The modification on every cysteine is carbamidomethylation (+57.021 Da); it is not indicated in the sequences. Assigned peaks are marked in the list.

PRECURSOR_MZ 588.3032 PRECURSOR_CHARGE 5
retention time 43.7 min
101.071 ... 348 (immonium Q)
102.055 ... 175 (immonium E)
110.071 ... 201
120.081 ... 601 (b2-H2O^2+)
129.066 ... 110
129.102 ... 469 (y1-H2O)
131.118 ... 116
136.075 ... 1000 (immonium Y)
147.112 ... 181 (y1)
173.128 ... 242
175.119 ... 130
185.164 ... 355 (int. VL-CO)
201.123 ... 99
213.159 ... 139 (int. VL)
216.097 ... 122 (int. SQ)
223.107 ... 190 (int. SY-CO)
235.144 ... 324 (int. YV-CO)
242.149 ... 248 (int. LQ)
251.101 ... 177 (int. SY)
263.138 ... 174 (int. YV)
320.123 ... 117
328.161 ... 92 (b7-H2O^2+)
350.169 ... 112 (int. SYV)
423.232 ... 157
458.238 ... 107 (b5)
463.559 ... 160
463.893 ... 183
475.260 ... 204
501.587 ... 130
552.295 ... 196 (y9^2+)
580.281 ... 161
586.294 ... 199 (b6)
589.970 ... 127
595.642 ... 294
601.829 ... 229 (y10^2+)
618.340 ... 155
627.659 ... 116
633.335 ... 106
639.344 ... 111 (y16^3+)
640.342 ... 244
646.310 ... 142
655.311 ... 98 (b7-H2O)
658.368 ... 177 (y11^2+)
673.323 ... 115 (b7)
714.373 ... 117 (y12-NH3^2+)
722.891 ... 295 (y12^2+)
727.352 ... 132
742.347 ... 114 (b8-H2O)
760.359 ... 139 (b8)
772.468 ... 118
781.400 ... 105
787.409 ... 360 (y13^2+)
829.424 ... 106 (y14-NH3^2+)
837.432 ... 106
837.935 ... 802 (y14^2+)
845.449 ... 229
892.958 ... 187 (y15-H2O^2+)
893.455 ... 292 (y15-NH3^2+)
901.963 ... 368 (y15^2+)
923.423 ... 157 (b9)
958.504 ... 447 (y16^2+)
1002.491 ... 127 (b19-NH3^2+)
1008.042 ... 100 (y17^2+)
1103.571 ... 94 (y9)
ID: KQGGSQSSYVLQTEELVAN(+0.98)KQQRETK
How sure: toss-up, 50%
Also possible: KQGGSQSSYVLQTEELVANKQ(+0.98)QRETK, long shot, 25%; KQGGSQSSYVLQTEELVANKQQ(+0.98)RETK, long shot, 25%
Neutral mass: 2936.480 Da

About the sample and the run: Origin (species): Homo sapiens. The protease here was trypsin. The fragmentation method was HCD.